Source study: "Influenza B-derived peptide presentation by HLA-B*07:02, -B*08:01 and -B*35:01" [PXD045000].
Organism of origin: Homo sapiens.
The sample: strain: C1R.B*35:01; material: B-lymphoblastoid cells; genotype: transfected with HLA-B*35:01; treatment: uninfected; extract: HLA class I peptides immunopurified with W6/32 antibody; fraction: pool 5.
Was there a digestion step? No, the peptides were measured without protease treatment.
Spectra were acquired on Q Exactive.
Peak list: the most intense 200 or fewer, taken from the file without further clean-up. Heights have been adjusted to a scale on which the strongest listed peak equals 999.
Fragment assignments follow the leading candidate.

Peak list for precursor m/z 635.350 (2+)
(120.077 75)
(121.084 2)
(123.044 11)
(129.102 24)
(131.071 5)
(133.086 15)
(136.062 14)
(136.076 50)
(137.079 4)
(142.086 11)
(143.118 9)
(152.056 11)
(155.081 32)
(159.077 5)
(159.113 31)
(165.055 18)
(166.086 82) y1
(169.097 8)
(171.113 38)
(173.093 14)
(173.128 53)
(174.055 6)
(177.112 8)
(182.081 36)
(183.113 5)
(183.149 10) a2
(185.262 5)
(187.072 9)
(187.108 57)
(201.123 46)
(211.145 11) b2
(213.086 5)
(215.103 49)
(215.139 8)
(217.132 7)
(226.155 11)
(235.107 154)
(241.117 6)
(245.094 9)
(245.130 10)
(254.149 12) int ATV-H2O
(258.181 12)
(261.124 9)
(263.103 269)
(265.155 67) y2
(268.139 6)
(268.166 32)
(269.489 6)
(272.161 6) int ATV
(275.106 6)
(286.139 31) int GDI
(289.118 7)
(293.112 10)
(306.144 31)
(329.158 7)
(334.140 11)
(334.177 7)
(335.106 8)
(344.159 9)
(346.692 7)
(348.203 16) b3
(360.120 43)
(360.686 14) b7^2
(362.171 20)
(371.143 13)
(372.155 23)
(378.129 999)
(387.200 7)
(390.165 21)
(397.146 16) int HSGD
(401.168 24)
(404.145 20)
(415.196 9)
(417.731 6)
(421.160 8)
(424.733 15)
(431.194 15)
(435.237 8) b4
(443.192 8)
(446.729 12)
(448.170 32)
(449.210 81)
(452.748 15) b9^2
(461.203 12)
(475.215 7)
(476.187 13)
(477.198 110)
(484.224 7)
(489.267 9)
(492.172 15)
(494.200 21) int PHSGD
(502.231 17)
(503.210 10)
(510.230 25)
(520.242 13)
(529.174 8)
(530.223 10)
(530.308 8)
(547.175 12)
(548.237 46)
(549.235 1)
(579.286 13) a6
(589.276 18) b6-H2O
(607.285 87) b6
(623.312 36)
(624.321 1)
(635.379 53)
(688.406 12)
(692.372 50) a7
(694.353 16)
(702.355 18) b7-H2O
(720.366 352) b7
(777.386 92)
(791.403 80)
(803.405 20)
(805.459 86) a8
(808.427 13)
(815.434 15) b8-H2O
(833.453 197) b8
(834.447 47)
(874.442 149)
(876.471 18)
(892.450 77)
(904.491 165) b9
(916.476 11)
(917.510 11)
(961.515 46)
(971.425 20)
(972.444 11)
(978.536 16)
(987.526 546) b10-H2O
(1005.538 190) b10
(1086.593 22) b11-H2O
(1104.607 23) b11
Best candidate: LPHSGDIIATVF (high, 99%)
Molecular formula: C59H92N14O17 | Monoisotopic mass: 1268.6765 Da | Intensity explained: 36% | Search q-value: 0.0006 | From protein: Solute carrier family 53 member 1 (XPR1, Q9UBH6) | Position in protein: 585-596 | Species: Homo sapiens